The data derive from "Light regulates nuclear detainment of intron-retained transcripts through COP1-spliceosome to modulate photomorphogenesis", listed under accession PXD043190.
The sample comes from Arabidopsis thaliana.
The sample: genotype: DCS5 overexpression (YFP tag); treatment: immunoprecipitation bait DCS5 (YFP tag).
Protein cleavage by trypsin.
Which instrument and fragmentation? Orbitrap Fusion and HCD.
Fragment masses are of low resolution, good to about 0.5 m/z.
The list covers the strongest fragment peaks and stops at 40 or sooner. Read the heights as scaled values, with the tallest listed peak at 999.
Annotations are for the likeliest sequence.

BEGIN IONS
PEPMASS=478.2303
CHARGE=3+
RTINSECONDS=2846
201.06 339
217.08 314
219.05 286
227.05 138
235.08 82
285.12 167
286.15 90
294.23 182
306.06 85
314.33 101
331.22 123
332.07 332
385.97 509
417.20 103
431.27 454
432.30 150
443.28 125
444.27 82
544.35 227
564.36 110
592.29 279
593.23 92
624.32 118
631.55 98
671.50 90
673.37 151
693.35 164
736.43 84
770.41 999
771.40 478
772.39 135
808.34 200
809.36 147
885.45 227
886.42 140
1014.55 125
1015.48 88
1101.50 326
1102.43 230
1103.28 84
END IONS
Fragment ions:
  294.23 y2 +FK
  431.27 y3 +H
  544.35 y4 +I
  673.37 y5 +E
  770.41 y6 +P
  385.97 y6^2+
  885.45 y7 +D
  443.28 y7^2+
  1014.55 y8 +E
  1101.50 y9 +S
  201.06 b2 +LS
  332.07 b6^2+ or b3
  432.30 y3 M+1
  771.40 y6 M+1
  886.42 y7 M+1
  1015.48 y8 M+1
  1102.43 y9 M+1
Proposed sequence: LSMSEDPEIHFK
Conf.: firm
PTMs: none | Precursor error: -0.9 ppm | Explained intensity: 62% | Precursor neutral mass: 1431.669 Da | Residues the ladder does not order: L1-S2, F11-K12